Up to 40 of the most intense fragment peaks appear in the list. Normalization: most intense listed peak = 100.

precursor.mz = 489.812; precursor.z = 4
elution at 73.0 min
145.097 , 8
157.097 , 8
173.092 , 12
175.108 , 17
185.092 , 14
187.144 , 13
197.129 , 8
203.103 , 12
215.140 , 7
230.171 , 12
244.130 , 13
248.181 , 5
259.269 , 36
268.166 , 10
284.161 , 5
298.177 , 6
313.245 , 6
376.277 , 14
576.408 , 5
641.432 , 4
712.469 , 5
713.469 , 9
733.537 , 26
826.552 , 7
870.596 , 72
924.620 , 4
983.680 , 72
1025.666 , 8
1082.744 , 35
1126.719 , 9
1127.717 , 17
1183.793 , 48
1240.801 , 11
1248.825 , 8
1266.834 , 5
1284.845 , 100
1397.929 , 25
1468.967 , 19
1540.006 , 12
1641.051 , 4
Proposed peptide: TTLTAAITTVLHK[+229.1629]K[+229.1629]
Estimated confidence: very strong, 99%
Elemental formula: C83[13C]8H160N20[15N]2O24
Backbone bonds with an ion: 12 of 13
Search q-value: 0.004
Protein's organism: Bacillus subtilis
Precursor neutral mass: 1955.219 Da
Order taken from the database: none
Peak annotations: 1284.845 y7, 870.596 y3, 983.680 y4, 1183.793 y6, 1082.744 y5, 733.537 y2, 1397.929 y8, 1468.967 y9, 175.108 a2, 376.277 y1, 185.092 b2-18, 244.130 internal-TAA, 187.144 internal-TL-28, 203.103 b2, 173.092 internal-TA, 230.171 cleaved tag, 1540.006 y10, 197.129 internal-TL-18, 145.097 internal-TA-28, 215.140 internal-TL, 298.177 b3-18, 1266.834 y7-18, 1641.051 y11

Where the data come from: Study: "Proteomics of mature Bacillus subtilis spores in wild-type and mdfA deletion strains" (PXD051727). Source species: Bacillus subtilis PY79. Recorded for this sample: strain: PY79; material: mature spores; extract: high pH reversed-phase peptide fraction; fraction: 8. Proteins were subjected to digestion with trypsin. Mass spectrometer used: Orbitrap Fusion.